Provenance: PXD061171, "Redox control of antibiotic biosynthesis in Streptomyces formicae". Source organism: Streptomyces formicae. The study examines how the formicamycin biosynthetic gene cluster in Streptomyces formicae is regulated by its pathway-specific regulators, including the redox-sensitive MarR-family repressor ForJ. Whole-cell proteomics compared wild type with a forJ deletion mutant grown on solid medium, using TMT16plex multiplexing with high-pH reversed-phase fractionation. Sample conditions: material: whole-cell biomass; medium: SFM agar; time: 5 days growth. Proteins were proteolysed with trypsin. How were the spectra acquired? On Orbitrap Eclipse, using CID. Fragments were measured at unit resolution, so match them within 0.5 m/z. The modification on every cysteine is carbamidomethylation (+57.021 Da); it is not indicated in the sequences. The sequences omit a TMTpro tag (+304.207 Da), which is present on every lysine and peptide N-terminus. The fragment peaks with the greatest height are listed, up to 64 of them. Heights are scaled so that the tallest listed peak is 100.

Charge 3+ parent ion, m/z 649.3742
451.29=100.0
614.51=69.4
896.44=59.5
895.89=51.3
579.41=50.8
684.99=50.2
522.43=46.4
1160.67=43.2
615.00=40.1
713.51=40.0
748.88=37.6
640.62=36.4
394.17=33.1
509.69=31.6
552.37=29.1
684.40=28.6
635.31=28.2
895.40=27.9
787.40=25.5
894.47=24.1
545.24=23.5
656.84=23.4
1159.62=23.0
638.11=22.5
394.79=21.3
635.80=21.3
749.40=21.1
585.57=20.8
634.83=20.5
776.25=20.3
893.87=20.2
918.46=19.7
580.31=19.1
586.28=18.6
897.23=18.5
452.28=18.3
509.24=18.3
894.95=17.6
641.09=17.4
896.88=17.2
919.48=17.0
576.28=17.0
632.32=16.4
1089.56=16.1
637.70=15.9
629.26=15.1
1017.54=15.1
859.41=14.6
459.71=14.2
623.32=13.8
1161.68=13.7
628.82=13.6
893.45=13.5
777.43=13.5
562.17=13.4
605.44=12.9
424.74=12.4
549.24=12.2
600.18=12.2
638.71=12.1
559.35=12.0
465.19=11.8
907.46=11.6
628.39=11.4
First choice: GWLDAAVAAHAQK (confidence 99%)
PTMs: only the fixed ones | Formula: C76[13C]14H142N20[15N]4O23 | Calculated mass: 1945.1031 Da | Precursor error: -1.2 ppm | Matched intensity: 27% | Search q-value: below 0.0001
What each peak is:
y_1	451.29
y_2	579.41
y_4	787.40
y_4++	394.17
y_6++	465.19
b_4	776.25
b_6	918.46
b_6++	459.71
b_7	1017.54
b_7++	509.69
b_9	1159.62
b_11++	684.40
b_12++	748.88
y_1 iso1	452.28